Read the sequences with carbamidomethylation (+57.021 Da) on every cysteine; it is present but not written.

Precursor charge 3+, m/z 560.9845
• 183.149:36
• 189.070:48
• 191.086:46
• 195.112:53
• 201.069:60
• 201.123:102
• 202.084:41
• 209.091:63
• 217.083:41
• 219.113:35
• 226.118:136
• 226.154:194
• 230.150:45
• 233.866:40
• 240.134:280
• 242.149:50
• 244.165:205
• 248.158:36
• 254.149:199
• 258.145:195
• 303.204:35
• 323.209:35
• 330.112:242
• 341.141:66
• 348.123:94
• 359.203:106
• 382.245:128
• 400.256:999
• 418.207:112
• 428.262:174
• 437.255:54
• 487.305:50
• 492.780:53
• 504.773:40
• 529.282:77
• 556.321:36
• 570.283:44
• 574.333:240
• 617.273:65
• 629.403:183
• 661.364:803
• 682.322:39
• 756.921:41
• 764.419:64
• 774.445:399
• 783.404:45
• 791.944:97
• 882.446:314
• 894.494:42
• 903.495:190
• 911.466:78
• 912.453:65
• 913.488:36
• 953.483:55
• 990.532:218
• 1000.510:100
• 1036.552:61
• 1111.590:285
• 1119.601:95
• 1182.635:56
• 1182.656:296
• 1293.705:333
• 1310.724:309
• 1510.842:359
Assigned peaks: y3 303.204 | y4 400.256 | y6 629.403 | y11 1182.656 | y12 1310.724 | y14 1510.842 | b3 258.145 | y4-H2O 382.245 | y12-NH3 1293.705 | b3-H2O 240.134 | a3 230.150 | int PGV 254.149
Best hit: VASIQGRPQDTKPGVK
P(correct): 0.90
Also possible: -
Molecular formula: C72H125N23O23
Precursor error: -0.1 ppm
Explained intensity: 37%
Bonds covered: 7 of 15
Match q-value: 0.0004
Protein: RNA-binding protein 33 (RBM33, Q96EV2)
Residues: 949-964
Order taken from the database: V1-A2, G6-D10, T11-K12, G14-K16

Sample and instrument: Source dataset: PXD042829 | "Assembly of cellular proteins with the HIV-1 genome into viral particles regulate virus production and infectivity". The sample was obtained from Homo sapiens. Sample details: strain: SupT1; material: Flag immunoprecipitate from cell lysate. Digestion was done with trypsin. Run on Q Exactive. Processing: isotope clusters collapsed and converted to charge 1; other peaks left as measured.